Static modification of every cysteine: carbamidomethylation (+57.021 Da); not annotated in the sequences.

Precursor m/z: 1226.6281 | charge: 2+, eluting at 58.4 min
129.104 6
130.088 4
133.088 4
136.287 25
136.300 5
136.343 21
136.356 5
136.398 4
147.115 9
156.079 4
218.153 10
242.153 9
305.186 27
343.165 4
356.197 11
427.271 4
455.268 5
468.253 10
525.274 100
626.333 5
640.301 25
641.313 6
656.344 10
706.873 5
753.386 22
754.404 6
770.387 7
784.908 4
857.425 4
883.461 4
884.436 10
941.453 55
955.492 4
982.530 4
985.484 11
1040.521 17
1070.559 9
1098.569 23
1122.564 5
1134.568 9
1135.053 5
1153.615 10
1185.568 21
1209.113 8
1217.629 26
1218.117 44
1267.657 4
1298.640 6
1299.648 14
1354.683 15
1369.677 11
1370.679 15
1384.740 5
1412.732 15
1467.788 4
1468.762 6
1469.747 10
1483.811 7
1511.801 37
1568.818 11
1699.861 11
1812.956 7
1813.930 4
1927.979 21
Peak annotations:
147.115  y1 +K
218.153  y2 +A
305.186  y3 +S
468.253  y4 +Y
525.274  y5 +G
640.301  y6 +D
753.386  y7 +L
884.436  y8 +M
941.453  y9 +G
1040.521  y10 +V
1153.615  y11 +L
1267.657  y12 +N
1354.683  y13 +S
1134.568  y21++
242.153  b3 +ALG
656.344  b6 +REE
770.387  b7 +N
857.425  b8 +S
985.484  b9 +Q
1098.569  b10 +I
1299.648  b12 +SN
1412.732  b13 +L
706.873  b13++
1511.801  b14 +V
1568.818  b15 +G
784.908  b15++
1699.861  b16 +M
1812.956  b17 +L
1927.979  b18 +D
129.104  y1-H2O
130.088  y1-NH3
955.492  b18-H2O++
1384.740  a13
1483.811  a14
1217.629  prec-H2O++
1218.117  prec-NH3++
Sequences that fit: {"ALGREENSQISNLVGMLDGYSAK": "99%"}
Calculated monoisotopic mass: 2451.2064 Da
Mass error: +14.4 ppm
Matched intensity: 73%
Bond coverage: 19 of 22
Precursor neutral mass: 2451.242 Da

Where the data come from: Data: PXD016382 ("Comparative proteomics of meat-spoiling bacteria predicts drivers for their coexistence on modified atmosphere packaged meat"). Recorded for this sample: material: bacterial cells; medium: meat simulation medium; time: exponential growth phase. Digest: trypsin. Measured on Q Exactive HF-X (HCD).